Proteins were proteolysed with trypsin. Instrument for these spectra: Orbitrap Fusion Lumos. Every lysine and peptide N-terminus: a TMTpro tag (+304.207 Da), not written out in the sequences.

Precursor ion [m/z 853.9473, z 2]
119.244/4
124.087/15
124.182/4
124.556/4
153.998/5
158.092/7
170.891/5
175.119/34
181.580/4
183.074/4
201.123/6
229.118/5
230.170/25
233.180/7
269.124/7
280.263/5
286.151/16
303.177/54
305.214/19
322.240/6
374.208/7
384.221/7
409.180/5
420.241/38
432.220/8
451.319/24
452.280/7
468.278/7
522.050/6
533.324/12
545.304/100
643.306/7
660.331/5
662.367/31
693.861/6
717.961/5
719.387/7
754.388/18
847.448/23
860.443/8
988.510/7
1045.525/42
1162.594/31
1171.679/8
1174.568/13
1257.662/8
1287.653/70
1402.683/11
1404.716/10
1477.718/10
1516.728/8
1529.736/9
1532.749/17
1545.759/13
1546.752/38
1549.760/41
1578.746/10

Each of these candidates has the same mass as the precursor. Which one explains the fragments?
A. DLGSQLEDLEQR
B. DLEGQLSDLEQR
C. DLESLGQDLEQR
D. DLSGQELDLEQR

Best fit: B
Counting the matched b and y ions gives 12 for A, 17 for B, 14 for C and 12 for D.

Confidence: 99%
Fragment assignments: y4 at 545.304, y11 at 1287.653, y2 at 303.177, y9 at 1045.525, b1 at 420.241, y1 at 175.119, b8 at 1162.594, b3 at 662.367, b5 at 847.448, intact tag at 305.214, y2-NH3 at 286.151, y10 at 1174.568, b2 at 533.324, b10 at 1404.716, y3 at 432.220, b9-H2O at 1257.662, y7 at 860.443, y8 at 988.510, b4 at 719.387, y5-NH3 at 643.306, y1-NH3 at 158.092, int(LS) at 201.123, y5 at 660.331, int(DL) at 229.118